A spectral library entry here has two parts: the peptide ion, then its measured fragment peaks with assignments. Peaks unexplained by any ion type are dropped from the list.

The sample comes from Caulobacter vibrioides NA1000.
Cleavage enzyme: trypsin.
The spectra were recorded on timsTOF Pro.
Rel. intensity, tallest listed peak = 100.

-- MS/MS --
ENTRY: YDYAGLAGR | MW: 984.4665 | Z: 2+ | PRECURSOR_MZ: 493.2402
# m/z	INTENSITY %	Ion
251.102	25	a2
279.097	21	b2
416.261	5	y4
442.162	14	b3
456.256	6	y5-NH3
473.283	77	y5
544.321	86	y6
690.357	3	y7-NH3
707.379	100	y7
822.412	50	y8
Confidence in the match: 99%

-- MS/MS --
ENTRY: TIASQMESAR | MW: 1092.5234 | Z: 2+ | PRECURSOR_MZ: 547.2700
# m/z	INTENSITY %	Ion
373.214	2	b4
462.236	2	y4
593.272	28	y5
704.301	3	y6-NH3
721.326	11	y6
808.360	41	y7
861.390	5	y8-H2O
879.398	100	y8
992.468	4	y9
Confidence in the match: 99%